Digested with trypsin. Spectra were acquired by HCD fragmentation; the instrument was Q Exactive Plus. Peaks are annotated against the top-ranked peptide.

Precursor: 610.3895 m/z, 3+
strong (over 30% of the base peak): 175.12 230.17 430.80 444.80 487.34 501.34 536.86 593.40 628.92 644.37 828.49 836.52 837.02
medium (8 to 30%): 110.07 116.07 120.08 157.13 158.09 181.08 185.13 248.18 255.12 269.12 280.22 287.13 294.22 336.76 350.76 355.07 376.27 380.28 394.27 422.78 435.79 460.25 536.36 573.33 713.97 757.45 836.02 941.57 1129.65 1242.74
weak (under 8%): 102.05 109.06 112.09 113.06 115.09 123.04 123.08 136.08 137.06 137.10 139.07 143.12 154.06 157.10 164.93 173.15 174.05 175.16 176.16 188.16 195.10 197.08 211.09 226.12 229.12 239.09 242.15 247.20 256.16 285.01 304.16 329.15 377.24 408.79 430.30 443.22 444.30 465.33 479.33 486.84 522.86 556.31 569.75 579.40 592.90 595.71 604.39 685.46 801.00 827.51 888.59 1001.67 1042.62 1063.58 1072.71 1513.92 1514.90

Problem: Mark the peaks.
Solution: [(175.12, "y1+ +R"), (304.16, "y2+ +E"), (460.25, "y4+ +GV"), (573.33, "y5+ +L"), (644.37, "y6+ +A"), (757.45, "y7+ +L"), (828.49, "y8+ +A"), (941.57, "y9+ +I"), (1042.62, "y10+ +T"), (1129.65, "y11+ +S"), (1242.74, "y12+ +L"), (294.22, "b1++ +[TMT6plex]-K[TMT6plex]"), (350.76, "b2++ +L"), (394.27, "b3++ +S"), (888.59, "b4+ +T"), (444.80, "b4++"), (1001.67, "b5+ +I"), (501.34, "b5++"), (1072.71, "b6+ +A"), (536.86, "b6++"), (593.40, "b7++ +L"), (628.92, "b8++ +A"), (685.46, "b9++ +L"), (713.97, "b10++ +G"), (158.09, "y1-NH3+"), (287.13, "y2-NH3+"), (443.22, "y4-NH3+"), (556.31, "y5-NH3+"), (435.79, "b4-H2O++"), (604.39, "prec-H2O+++"), (157.10, "int. GV"), (157.13, "int. IA-CO"), (185.13, "int. IA"), (229.12, "int. VE"), (242.15, "int. ALG"), (256.16, "int. ALA"), (102.05, "imm E"), (112.09, "imm R-NH3"), (230.17, "whole tag")]

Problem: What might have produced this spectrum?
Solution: [TMT6plex]-K[TMT6plex]LSTIALALGVER, probability 99%